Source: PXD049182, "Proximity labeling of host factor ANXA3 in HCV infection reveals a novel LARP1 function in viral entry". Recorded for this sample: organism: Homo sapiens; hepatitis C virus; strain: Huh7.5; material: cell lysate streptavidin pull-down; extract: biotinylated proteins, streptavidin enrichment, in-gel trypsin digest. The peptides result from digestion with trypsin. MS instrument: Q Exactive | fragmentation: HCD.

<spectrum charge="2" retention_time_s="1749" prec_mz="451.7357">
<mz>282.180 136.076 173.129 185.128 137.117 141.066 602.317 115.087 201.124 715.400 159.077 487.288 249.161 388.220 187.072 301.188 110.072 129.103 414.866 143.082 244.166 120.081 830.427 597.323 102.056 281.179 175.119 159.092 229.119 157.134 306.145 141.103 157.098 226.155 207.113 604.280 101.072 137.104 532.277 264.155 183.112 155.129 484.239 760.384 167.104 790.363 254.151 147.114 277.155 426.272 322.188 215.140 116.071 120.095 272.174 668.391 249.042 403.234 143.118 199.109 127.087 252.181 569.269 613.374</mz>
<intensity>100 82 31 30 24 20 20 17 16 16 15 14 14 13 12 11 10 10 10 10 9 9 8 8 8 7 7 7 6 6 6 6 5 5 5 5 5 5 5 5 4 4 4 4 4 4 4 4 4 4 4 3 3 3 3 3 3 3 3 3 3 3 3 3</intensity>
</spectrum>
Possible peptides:
1. AAYLSDPR[Label:13C(6)15N(4)] 0.80
Observed mass: 901.457 Da
What each peak is:
y2 282.180
immonium Y 136.076
y1 185.128
a2 115.087
b2 143.082
y5 597.323
b3 306.145
y4 484.239
y6 760.384